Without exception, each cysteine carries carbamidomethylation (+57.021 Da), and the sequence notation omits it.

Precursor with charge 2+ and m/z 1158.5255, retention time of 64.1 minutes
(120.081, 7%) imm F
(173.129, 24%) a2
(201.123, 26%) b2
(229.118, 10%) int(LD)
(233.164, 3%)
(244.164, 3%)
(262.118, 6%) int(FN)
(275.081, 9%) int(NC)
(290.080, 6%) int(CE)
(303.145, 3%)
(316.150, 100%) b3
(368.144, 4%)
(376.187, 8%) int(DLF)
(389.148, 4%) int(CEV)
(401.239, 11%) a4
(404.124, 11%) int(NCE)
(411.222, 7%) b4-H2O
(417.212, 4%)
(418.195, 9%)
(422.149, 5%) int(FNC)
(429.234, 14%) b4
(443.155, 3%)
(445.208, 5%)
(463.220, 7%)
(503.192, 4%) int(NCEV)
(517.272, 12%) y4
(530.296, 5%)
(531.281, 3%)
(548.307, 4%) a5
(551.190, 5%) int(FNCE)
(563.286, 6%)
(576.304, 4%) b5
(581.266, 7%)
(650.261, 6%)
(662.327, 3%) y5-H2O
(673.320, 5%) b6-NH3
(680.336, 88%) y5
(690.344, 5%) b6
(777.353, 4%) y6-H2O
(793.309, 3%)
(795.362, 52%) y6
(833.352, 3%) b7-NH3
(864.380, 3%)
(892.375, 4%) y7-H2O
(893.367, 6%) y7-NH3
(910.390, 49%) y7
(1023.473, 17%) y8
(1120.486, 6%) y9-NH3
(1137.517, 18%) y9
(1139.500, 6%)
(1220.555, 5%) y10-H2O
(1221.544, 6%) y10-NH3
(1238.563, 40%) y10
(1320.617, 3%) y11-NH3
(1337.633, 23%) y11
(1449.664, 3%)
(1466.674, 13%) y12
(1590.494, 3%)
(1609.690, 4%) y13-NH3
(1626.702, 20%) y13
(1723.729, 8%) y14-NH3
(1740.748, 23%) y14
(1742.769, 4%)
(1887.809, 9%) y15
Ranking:
- SLDLFNCEVTNLN[Deamidated]DYRENV	0.99
Chemical formula: C98H150N26O37S
Theoretical neutral mass: 2315.0376 Da
Precursor error: -0.5 ppm
Protein: Acidic leucine-rich nuclear phosphoprotein 32 family member A (ANP32A, P39687)
Residues: 117-135
Organism: Homo sapiens
Neutral mass: 2315.036 Da

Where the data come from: Sample from Homo sapiens. Experimental condition: clinical group: histologically normal; time: adult; material: CD4+ T cells; extract: basic reversed-phase peptide fractionation; method: basic reversed-phase fractionation, LTQ Orbitrap Elite; fraction: 06. The technique used to fragment the peptides was HCD.